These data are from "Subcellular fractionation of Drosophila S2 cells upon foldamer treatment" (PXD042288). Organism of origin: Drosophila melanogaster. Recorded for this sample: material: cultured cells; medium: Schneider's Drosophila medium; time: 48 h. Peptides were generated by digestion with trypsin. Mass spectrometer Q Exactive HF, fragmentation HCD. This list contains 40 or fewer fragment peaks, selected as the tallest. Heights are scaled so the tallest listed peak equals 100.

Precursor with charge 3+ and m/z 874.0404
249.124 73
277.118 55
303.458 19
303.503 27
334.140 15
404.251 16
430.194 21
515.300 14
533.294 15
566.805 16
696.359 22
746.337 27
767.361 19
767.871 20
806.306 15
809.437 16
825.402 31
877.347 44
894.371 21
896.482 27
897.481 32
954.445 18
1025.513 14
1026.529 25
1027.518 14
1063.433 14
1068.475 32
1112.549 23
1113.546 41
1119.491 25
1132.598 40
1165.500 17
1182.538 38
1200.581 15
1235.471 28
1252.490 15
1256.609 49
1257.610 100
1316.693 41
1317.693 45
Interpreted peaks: y4 at 404.251, y5 at 533.294, y6 at 696.359, b7-NH3 at 806.306, y7 at 825.402, b8-NH3 at 877.347, b8 at 894.371, y8 at 954.445, b9-NH3 at 1063.433, y9 at 1068.475, y10-NH3 at 1165.500, y10 at 1182.538, b11-NH3 at 1235.471, b11 at 1252.490
Candidates, best first:
1. QQQAHDDAWGDWNNEEYEGSLK | 90%
Elemental formula: C112H154N32O42
Calculated monoisotopic mass: 2619.0898 Da
Precursor mass error: +3.6 ppm
Explained intensity: 29%
Backbone bonds with an ion: 9 of 21
Order not fixed by the main ion series: Q1-A8, W9-D11, G19-K22